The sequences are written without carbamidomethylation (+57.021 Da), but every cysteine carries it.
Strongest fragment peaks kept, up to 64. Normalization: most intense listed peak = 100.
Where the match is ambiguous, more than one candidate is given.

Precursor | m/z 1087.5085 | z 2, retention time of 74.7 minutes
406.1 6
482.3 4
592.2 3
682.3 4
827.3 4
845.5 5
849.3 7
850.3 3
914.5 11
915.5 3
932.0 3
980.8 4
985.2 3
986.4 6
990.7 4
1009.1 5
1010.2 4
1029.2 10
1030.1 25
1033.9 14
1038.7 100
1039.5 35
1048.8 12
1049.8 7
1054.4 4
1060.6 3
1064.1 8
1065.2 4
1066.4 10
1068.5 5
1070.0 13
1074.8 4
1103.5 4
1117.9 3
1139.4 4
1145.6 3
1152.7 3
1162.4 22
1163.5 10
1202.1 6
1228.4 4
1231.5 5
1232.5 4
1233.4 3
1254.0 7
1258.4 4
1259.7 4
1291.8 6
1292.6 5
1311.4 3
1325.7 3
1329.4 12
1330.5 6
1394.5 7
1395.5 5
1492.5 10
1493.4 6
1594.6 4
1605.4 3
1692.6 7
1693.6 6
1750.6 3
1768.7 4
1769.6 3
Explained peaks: 406.1: y3 +MQK, 592.2: y5 +SV, 849.3: y7 +EQ, 1162.4: y10 +PTD, 1329.4: y11 +S(ph), 1492.5: y12 +Y, 1692.6: y14 +SL, 932.0: y16++ +AV, 482.3: b5, 682.3: b7 +SL, 845.5: b8 +Y, 1768.7: b16, 1231.5: y11-H3PO4, 1311.4: y11-H2O, 1394.5: y12-H3PO4, 1594.6: y14-H3PO4, 914.5: b9-H3PO4, 1750.6: b16-H2O, 1038.7: precursor-H3PO4++, 850.3: y7 13C, 915.5: b9-H3PO4 13C, 1163.5: y10 13C, 1232.5: y11-H3PO4 13C, 1330.5: y11 13C, 1395.5: y12-H3PO4 13C, 1493.4: y12 13C, 1693.6: y14 13C, 1769.6: b16 13C
Peptide candidates: {"LPTAVSLYS(ph)PTDEQSVMQK": "98%"}
Modified residues: phosphorylation on S9 | Calculated monoisotopic mass: 2173.0014 Da | Mass error: +0.5 ppm | Taxon: Mus musculus

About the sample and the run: The biological source of the sample is Mus musculus. Hippocampus lysed in 2% SDS with protease/phosphatase inhibitors, FASP digestion with LysC/trypsin, C18 desalting, TiO2 phosphopeptide enrichment; 300 ng injected, randomized; NanoAcquity UPLC with Orbitrap Elite LC-MS/MS. Conditions of this sample: material: hippocampus; time: 9 months of age; extract: TiO2-enriched phosphopeptides. Proteolysis: trypsin. How were the spectra acquired? On LTQ Orbitrap Elite, using CID. Fragments were measured at unit resolution, so match them within 0.5 m/z.